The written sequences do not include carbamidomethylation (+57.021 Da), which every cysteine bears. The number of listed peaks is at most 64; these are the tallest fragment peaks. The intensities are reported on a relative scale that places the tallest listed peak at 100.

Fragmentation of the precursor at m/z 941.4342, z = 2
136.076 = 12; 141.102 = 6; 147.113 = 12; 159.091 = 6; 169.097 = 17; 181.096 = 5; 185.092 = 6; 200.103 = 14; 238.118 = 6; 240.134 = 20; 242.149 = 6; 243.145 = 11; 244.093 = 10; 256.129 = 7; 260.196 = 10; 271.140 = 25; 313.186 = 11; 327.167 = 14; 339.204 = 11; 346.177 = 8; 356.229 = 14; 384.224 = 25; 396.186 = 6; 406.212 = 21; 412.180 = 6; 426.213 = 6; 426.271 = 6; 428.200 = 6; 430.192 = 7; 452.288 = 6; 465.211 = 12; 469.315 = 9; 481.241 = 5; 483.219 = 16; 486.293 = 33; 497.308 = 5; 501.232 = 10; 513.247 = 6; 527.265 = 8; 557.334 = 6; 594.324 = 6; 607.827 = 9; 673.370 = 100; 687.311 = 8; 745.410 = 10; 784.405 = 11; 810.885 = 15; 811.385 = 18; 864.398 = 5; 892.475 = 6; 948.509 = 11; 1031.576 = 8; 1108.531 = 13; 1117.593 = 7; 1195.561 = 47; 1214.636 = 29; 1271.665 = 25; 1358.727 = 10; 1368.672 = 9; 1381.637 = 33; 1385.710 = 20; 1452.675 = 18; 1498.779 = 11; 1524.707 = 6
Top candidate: SSSPAAWSCFQPGLCVK (confidence 0.99)
Modified residues: only the fixed ones
Theoretical neutral mass: 1880.8549 Da
Explained intensity: 49%
Protein: Protocadherin gamma-B5 (PCDHGB5, Q9Y5G0)
Organism: Homo sapiens
Observed mass: 1880.854 Da
Order not shown by the fragments: P4-A5, C9-Q11, P12-L14, C15-V16
Fragment matches:
ion	m/z
y1	147.113
y3	406.212
y6	673.370
y9	1108.531
y10	1195.561
y11	1381.637
y12	1452.675
y14²⁺	810.885
b5	430.192
b6	501.232
b7	687.311
y7-NH3	784.405
b3-H2O	244.093
b5-H2O	412.180
b6-H2O	483.219
int SPA-H2O	238.118
int PAA	240.134
int SPA	256.129
int SPAA	327.167
int PAAW	426.213
int PGLC	428.200
int PAAWS	513.247
int PGLCV	527.265
imm. W	159.091
y14²⁺ isotope	811.385

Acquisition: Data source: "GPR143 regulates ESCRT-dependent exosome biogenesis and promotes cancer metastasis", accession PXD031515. The material is from Homo sapiens. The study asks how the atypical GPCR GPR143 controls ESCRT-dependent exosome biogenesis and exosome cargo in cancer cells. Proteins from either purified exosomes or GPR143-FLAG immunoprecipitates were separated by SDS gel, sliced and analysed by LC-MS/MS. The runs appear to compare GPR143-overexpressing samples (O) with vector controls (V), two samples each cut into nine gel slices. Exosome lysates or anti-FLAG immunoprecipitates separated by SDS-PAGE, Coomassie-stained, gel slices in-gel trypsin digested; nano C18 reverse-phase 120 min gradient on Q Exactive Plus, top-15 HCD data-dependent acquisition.